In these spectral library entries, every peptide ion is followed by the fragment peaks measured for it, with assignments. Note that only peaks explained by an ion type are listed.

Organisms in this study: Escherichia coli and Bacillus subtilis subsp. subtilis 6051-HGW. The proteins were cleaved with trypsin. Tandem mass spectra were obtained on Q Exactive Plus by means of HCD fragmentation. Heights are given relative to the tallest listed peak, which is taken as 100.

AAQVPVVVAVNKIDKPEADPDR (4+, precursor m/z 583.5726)
[169.133:84.7] (int. VP-CO)
[171.112:5.0] (int. VA)
[175.119:34.4] (y1)
[187.071:4.5] (int. AD)
[197.128:69.2] (int. VP)
[199.143:4.4] (int. VV)
[200.103:16.2] (int. AQ)
[200.140:26.2] (int. QV-CO)
[228.134:7.6] (int. QV)
[243.142:5.0] (a3)
[270.182:4.6] (int. VVA)
[271.140:59.9] (b3)
[296.196:46.7] (int. VPV)
[342.215:5.7] (a4)
[370.209:11.5] (b4)
[387.199:100.0] (y3)
[395.267:16.9] (int. VPVV)
[400.185:12.7] (y7++)
[464.227:4.0] (y8++)
[466.302:5.3] (int. PVVVA)
[573.272:4.8] (y5)
[589.321:5.1] (y16+++)
[642.328:3.9] (y11++)
[654.691:44.6] (y18+++)
[687.717:5.8] (y19+++)
[699.353:7.3] (y12++)
[702.312:3.9] (y6)
[748.895:15.1] (y13++)
[784.408:40.7] (y14++)
[799.358:40.0] (y7)
[833.943:47.8] (y15++)
[883.477:50.5] (y16++)
[927.452:14.2] (y8)
[933.014:13.0] (y17++)
[981.540:17.1] (y18++)
[1042.464:7.3] (y9)
Estimated confidence: almost certain, 99%

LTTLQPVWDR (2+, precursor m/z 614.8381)
[86.097:100.0] (imm(L/I))
[101.072:2.8] (imm(Q))
[175.119:11.7] (y1)
[187.144:17.9] (a2)
[197.129:8.8] (b2-H2O)
[215.139:12.9] (b2)
[298.175:23.4] (b3-H2O)
[316.186:2.3] (b3)
[325.188:2.5] (int. QPV)
[391.701:2.3] (y6-H2O++)
[476.223:4.1] (y3)
[672.345:61.8] (y5)
[782.390:2.7] (y6-H2O)
[783.383:8.1] (y6-NH3)
[800.406:17.1] (y6)
[913.477:6.3] (y7)
[1014.530:10.9] (y8)
Estimated confidence: almost certain, 99%

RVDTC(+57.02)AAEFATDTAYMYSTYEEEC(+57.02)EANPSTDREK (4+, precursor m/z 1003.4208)
[300.119:15.7] (int. TDT-H2O)
[318.128:5.2] (int. TDT)
[320.160:3.1] (int. FAT)
[352.163:8.2] (b6++)
[387.682:15.8] (b7++)
[432.256:13.7] (y3)
[435.190:3.0] (int. FATD)
[452.202:19.6] (b8++)
[525.737:22.3] (b9++)
[561.257:19.9] (b10++)
[602.771:3.1] (b11-H2O++)
[611.780:13.5] (b11++)
[632.285:8.8] (b5)
[660.287:3.0] (b12-H2O++)
[703.320:27.5] (b6)
[710.809:15.9] (b13-H2O++)
[719.819:13.5] (b13++)
[746.331:18.4] (b14-H2O++)
[774.357:35.9] (b7)
[827.865:3.1] (b15-H2O++)
[832.417:29.3] (y7)
[875.403:5.2] (a8)
[903.398:100.0] (b8)
[928.888:5.4] (y15++)
[929.398:8.4] (y15++ isotope)
[946.450:11.0] (y8)
[979.402:9.6] (y16++)
[1017.497:8.8] (y9)
[1022.919:25.4] (y17++)
[1050.466:31.8] (b9)
[1104.454:46.0] (y18++)
[1121.505:24.0] (b10)
[1146.553:4.9] (y10)
[1169.973:29.8] (y19++)
[1222.548:3.0] (b11)
[1242.996:8.1] (y20-NH3++)
[1251.514:57.5] (y20++)
[1287.029:21.0] (y21++)
[1306.567:6.5] (y11)
[1337.560:23.1] (b12)
[1395.063:15.7] (y23++)
[1435.614:7.9] (y12)
[1436.610:9.4] (y12 isotope)
[1437.063:9.3] (y24-NH3++)
[1445.584:20.0] (y24++)
[1472.094:8.7] (y25-H2O++)
[1481.090:6.9] (y25++)
[1509.653:6.9] (b14)
[1564.650:7.4] (y13)
[1693.687:8.1] (y14)
[1957.799:3.2] (y16)
Estimated confidence: almost certain, 99%

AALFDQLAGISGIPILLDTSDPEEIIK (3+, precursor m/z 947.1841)
[211.144:56.6] (int. IP)
[256.162:4.1] (b3)
[260.196:19.2] (y2)
[324.228:50.9] (int. IPI)
[342.203:6.5] (int. LLD)
[356.144:6.2] (int. PEE)
[373.281:5.6] (y3)
[437.313:5.8] (int. IPIL)
[469.229:9.0] (int. PEEI)
[552.340:19.2] (int. PILLD)
[646.321:6.4] (b6)
[728.419:100.0] (y6)
[759.402:18.5] (b7)
[791.935:28.0] (y14++)
[813.422:4.8] (b8-NH3)
[830.439:10.5] (b8)
[843.441:31.5] (y7)
[887.459:22.7] (b9)
[930.482:30.1] (y8)
[1000.544:28.4] (b10)
[1013.522:6.6] (y9-H2O)
[1031.526:33.4] (y9)
[1087.581:10.2] (b11)
[1126.595:9.7] (b12-H2O)
[1127.562:4.6] (b12-NH3)
[1128.539:8.5] (y10-H2O)
[1144.601:20.8] (b12)
[1146.553:62.9] (y10)
[1257.691:29.9] (b13)
[1259.639:48.1] (y11)
[1372.711:30.1] (y12)
[1564.849:7.9] (y14-H2O)
[1582.869:43.0] (y14)
Estimated confidence: almost certain, 99%

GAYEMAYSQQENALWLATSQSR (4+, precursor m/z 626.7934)
[175.118:10.7] (y1)
[185.128:3.4] (int. AL)
[216.097:9.0] (int. SQ)
[258.107:2.9] (int. QE)
[262.151:12.3] (y2)
[265.118:7.2] (int. YE-CO)
[272.175:10.9] (int. LW-CO)
[292.130:13.1] (b3)
[293.111:19.6] (int. YE)
[299.171:3.5] (int. NAL)
[300.171:7.2] (int. LW)
[315.129:6.2] (int. ENA)
[332.127:2.4] (int. EMA)
[390.210:10.7] (y3)
[393.180:2.8] (a4)
[421.173:10.3] (b4)
[424.156:7.0] (int. YEM)
[443.188:2.5] (int. QENA)
[465.740:2.5] (y8-H2O++)
[477.242:37.2] (y4)
[495.192:8.2] (int. AYEM)
[552.210:3.9] (b5)
[578.290:72.9] (y5)
[605.234:3.0] (b6-H2O)
[623.248:13.6] (b6)
[631.319:14.9] (y6-H2O)
[649.326:100.0] (y6)
[744.402:13.2] (y7-H2O)
[762.411:46.1] (y7)
[786.316:9.1] (b7)
[930.476:8.4] (y8-H2O)
[948.493:28.0] (y8)
[1061.575:2.5] (y9)
[1062.582:2.6] (y9 isotope)
[1246.669:6.7] (y11)
[1443.574:3.0] (b13)
Estimated confidence: almost certain, 99%